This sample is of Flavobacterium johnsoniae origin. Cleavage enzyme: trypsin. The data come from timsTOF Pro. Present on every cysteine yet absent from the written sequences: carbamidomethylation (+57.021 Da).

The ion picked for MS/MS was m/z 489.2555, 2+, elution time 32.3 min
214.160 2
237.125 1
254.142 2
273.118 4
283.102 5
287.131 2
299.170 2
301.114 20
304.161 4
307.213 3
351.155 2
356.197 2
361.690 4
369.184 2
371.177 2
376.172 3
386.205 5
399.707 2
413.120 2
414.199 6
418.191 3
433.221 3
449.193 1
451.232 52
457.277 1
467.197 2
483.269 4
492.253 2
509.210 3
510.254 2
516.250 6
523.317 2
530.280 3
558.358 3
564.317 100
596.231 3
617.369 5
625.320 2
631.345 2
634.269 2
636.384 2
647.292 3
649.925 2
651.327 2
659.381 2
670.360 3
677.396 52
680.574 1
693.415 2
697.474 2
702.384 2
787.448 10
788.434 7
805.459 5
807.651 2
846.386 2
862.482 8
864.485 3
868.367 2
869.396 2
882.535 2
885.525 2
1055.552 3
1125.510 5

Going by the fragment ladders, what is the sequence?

For precursor m/z 489.2555 and charge 2+: neutral mass 976.496 Da.

Series: y; read from: C-terminus; start: water plus a proton (19.018):
y2 304.161: +285.143 = tentatively E + R, or V + W, order unknown
y3 451.232: +147.071 = F
y4 564.317: +113.085 = L/I
y5 677.396: +113.079 = L/I
y6 805.459: +128.063 = Q
y7 862.482: +57.023 = G
What remains between the final y ion and the whole peptide (MH+)? 115.02 = maybe D

b ladder as read from the N-terminus, with a proton (1.007) as the base:
b? 301.114: +300.107 = tentatively H + Y, or N + W, order unknown
b? 414.199: +113.085 = L/I

The steps fix [115.02 Da]GQLLF[285.143 Da], where a mass stands for residues that they leave open. L stands for leucine or isoleucine, which have the same mass.

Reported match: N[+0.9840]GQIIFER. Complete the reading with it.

- N[+0.9840]: calculated 115.027, observed 115.02
- ER: calculated 285.144, observed 285.143
The peptide's calculated mass is 976.498 Da.

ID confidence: 99%
Peak identities:
y4+	564.317
y3+	451.232
y5+	677.396
b3+	301.114
y6-H2O+	787.448
y7+	862.482
y6-NH3+	788.434
b4+	414.199
y6+	805.459
b3-H2O+	283.102
a4+	386.205
y2+	304.161
a3+	273.118
y3-H2O+	433.221
int GQI	299.170
b5-NH3+	510.254
y2-NH3+	287.131
y5-H2O+	659.381